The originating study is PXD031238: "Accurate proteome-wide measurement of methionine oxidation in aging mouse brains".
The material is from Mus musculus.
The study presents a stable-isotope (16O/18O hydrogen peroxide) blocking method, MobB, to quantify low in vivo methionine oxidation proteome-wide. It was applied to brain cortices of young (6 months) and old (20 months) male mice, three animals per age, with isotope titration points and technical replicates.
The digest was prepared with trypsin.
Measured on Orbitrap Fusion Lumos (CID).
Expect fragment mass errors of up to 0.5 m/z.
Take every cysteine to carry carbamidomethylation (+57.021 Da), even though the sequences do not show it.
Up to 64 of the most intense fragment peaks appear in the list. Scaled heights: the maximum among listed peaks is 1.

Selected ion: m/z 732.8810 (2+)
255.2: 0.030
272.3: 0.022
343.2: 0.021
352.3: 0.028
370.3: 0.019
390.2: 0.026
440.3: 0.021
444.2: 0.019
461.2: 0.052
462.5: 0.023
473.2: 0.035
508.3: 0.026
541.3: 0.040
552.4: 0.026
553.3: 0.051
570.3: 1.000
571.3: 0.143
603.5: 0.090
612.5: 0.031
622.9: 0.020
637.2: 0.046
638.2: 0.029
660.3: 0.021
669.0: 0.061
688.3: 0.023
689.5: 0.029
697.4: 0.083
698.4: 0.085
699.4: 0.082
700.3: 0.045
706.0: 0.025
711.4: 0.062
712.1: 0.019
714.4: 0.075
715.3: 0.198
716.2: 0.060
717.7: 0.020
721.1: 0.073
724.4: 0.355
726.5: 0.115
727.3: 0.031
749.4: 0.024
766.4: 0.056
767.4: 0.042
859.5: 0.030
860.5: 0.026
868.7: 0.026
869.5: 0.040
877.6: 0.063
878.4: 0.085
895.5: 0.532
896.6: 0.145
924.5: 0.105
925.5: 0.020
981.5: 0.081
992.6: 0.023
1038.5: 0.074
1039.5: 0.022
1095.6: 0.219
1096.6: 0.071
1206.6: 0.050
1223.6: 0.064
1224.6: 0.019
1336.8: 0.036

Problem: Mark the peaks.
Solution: 352.3 is b3-H2O; 370.3 is b3; 473.2 is y4; 541.3 is b6; 552.4 is y5-H2O; 553.3 is y5-NH3; 570.3 is y5; 571.3 is y5 13C; 603.5 is y12-H2O²⁺; 612.5 is y12²⁺; 669.0 is y13²⁺; 699.4 is y6; 700.3 is y6 13C; 749.4 is b8-NH3; 766.4 is b8; 877.6 is b9-H2O; 878.4 is b9-NH3; 895.5 is b9; 896.6 is b9 13C; 924.5 is y8; 925.5 is y8 13C; 981.5 is y9; 992.6 is b10; 1038.5 is y10; 1039.5 is y10 13C; 1095.6 is y11; 1096.6 is y11 13C; 1206.6 is y12-NH3; 1223.6 is y12; 1224.6 is y12 13C; 1336.8 is y13

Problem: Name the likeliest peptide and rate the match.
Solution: KLQGGGPQEPPNSR
Est. probability: 0.99

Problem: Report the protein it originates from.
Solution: Kinesin light chain (Klc2, Q91YS4), residues 560 to 573.